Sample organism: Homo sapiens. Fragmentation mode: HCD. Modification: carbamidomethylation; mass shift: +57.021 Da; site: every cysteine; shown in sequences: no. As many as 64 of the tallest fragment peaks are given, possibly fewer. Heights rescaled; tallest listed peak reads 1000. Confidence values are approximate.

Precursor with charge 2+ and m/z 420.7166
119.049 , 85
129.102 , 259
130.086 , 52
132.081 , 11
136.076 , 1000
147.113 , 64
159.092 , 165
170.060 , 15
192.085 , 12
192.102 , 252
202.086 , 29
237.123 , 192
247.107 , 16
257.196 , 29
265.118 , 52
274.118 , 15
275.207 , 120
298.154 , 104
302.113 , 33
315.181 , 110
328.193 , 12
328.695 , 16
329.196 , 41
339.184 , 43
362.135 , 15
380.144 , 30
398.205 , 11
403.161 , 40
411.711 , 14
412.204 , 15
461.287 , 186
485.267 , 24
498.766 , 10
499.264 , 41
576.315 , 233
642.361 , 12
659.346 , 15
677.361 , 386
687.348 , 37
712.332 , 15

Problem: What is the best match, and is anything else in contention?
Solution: YTDWKK 99%

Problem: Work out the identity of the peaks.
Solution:
136.076 imm. Y
677.361 y(5)
129.102 y(1)-H2O
576.315 y(4)
237.123 a(2)
461.287 y(3)
159.092 imm. W
275.207 y(2)
315.181 WK internal
147.113 y(1)
130.086 y(1)-NH3
265.118 b(2)
339.184 y(5)²⁺
403.161 TDW internal
302.113 DW internal
380.144 b(3)
257.196 y(2)-H2O
247.107 b(2)-H2O
412.204 precursor-NH3²⁺
659.346 y(5)-H2O
274.118 DW-CO internal
362.135 b(3)-H2O
411.711 precursor-H2O²⁺

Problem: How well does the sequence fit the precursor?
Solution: From the calculated m/z, 420.7162, an error of +1.1 ppm follows.

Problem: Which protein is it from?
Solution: Alpha-1-acid glycoprotein 2 (ORM2, P19652), residues 175 to 180; number of other genes with the same peptide: 1.